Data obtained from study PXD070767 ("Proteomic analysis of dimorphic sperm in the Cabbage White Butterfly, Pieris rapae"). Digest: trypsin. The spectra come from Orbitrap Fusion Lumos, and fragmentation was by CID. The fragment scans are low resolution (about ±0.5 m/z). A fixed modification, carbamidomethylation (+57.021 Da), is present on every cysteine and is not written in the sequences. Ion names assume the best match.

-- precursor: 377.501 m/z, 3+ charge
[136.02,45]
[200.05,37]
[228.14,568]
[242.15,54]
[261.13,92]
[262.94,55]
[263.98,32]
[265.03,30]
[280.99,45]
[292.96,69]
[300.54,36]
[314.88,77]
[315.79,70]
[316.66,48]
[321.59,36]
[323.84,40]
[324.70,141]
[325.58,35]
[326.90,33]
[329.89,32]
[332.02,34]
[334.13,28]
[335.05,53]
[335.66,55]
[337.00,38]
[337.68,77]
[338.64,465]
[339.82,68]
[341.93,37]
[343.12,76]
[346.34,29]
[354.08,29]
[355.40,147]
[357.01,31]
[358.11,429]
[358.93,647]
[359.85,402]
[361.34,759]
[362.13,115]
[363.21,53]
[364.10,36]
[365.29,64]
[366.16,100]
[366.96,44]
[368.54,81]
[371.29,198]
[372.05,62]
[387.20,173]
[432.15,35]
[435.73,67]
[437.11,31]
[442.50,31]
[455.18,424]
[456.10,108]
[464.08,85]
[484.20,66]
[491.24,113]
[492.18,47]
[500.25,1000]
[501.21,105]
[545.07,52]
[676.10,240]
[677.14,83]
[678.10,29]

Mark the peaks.
- 261.13: y(3) +GGK
- 358.11: y(4) +P
- 455.18: y(5) +P
- 228.14: y(5)^2
- 500.25: y(9)^2
- 676.10: b(5)
- 338.64: b(5)^2
- 387.20: b(6)^2 +P
- 464.08: b(8)^2 +PG
- 491.24: y(9)-18^2
- 136.02: imm Y
- 456.10: y(5) iso1
- 677.14: b(5) iso1

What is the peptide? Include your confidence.
MDHYEPPGGK
Probability: 0.99

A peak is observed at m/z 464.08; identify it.
The ion at m/z 464.08 is b(8)^2, corresponding to the first 8 residues (MDHYEPPG), charge 2+.

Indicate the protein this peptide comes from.
Uncharacterized protein (PIBRA_LOCUS3672, A0A9P0TEK3, Pieris brassicae), residues 210 to 219.

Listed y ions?
y3, y4, y5 and y9.

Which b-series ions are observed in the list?
b5, b6 and b8.